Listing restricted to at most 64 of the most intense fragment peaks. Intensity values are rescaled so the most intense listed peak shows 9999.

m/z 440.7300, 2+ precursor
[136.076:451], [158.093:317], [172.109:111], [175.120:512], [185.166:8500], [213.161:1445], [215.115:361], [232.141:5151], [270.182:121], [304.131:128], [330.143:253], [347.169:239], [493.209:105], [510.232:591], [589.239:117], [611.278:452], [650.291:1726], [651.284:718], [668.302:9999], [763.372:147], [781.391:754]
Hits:
* VIGTYDGR (confidence 0.99)
PTMs: none
Share of listed intensity explained: 97%
Bonds covered: 7 of 7
Annotation: y1 = 175.120 | y2 = 232.141 | y3 = 347.169 | y4 = 510.232 | y5 = 611.278 | y6 = 668.302 | y7 = 781.391 | b2 = 213.161 | b3 = 270.182 | y1-NH3 = 158.093 | y2-NH3 = 215.115 | y3-NH3 = 330.143 | y4-NH3 = 493.209 | y6-H2O = 650.291 | y7-H2O = 763.372 | a2 = 185.166 | imm. Y = 136.076

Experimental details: The sample material stems from Homo sapiens. Acquired with HCD fragmentation.